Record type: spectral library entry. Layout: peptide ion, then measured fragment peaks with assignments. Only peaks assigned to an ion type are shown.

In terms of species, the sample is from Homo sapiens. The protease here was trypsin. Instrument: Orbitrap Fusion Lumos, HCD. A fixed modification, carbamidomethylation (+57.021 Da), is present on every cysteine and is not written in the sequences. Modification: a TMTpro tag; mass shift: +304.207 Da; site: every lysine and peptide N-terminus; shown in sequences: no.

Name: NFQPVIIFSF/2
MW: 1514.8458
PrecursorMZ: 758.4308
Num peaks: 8
120.081 28 imm F
166.086 16 y1
253.118 20 y2
419.258 24 b1
694.385 100 b3
890.505 46 b5
891.506 50 b5 M+1
1003.593 22 b6
Estimated probability: 99%

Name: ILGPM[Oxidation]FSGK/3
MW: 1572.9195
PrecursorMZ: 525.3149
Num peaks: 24
120.080 22 imm F
207.112 3 int. FS-28
235.107 2 int. FS
245.095 8 int. PM[Oxidation]
302.116 2 int. GPM[Oxidation]
305.214 6 intact tag
390.303 9 a1
415.200 2 int. LGPM[Oxidation]
418.298 25 b1
451.320 20 y1
461.768 2 y6-64^2
493.767 3 y6^2
503.388 1 a2
503.981 5 precursor-64^3
508.341 39 y2
531.382 22 b2
577.363 2 y3-18
588.404 100 b3
595.373 36 y3
724.430 2 y4-18
742.441 22 y4
768.494 5 b5-64
825.478 2 y5-64
832.492 12 b5
Estimated probability: 99%